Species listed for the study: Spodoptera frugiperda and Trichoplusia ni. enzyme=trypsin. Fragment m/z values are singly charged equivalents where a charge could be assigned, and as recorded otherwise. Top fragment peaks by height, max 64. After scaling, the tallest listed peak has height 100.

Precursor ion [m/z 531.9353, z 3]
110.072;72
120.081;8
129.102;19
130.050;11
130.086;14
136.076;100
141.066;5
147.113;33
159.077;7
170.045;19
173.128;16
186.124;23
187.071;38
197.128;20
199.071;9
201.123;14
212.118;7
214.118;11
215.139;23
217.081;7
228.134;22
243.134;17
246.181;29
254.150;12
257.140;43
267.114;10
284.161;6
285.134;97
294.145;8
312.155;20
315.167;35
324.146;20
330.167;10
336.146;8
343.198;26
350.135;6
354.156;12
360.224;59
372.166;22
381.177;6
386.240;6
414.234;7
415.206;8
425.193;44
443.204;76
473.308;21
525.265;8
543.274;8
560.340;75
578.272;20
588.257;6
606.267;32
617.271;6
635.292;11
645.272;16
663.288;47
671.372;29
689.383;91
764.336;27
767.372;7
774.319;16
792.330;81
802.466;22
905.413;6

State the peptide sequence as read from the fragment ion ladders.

For precursor m/z 531.9353 and charge 3+: neutral mass 1592.784 Da.

The y ions, taken from the C-terminus, build up from water plus a proton (19.018):
y1 147.113: +128.095 = K
y2 246.181: +99.068 = V
y3 360.224: +114.043 = N
y4 473.308: +113.084 = L/I
y5 560.340: +87.032 = S
y6 689.383: +129.043 = E
y7 802.466: +113.083 = L/I
Delta mass, final y ion to intact peptide (MH+): 791.33 = a gap that this step does not resolve

The b ions, taken from the N-terminus, build up from a proton (1.007):
b2 285.134: +284.127 = maybe F + H; order not shown
b3 372.166: +87.032 = S
b4 443.204: +71.038 = A
b5 606.267: +163.063 = Y
b6 663.288: +57.021 = G
b7 792.330: +129.042 = E
b8 905.413: +113.083 = L/I

From these steps alone: {284.127}SAYGELESLNVK. L stands for leucine or isoleucine, which have the same mass.

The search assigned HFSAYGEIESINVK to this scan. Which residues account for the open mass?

HF weighs 284.127, for the gap of 284.127.
The whole peptide comes to 1592.783 Da, against 1592.784 measured.

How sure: 99%
Assignments: 110.072 imm(H) | 120.081 imm(F) | 129.102 y1-H2O | 130.086 y1-NH3 | 136.076 imm(Y) | 141.066 internal SA-H2O | 147.113 y1 | 159.077 internal SA | 173.128 internal SI-CO | 186.124 internal NV-CO | 187.071 internal GE | 199.071 internal ES-H2O | 201.123 internal SI | 214.118 internal NV | 215.139 internal EI-CO | 217.081 internal ES | 228.134 internal IN | 243.134 internal EI | 246.181 y2 | 257.140 a2 | 285.134 b2 | 312.155 internal IES-H2O | 315.167 internal SIN | 330.167 internal IES | 343.198 y3-NH3 | 350.135 internal YGE | 354.156 b3-H2O | 360.224 y3 | 372.166 b3 | 414.234 internal SINV | 415.206 a4 | 425.193 b4-H2O | 443.204 b4 | 473.308 y4 | 560.340 y5 | 578.272 a5 | 588.257 b5-H2O | 606.267 b5 | 635.292 a6 | 645.272 b6-H2O | 663.288 b6 | 671.372 y6-H2O | 689.383 y6 | 764.336 a7 | 774.319 b7-H2O | 792.330 b7 | 802.466 y7 | 905.413 b8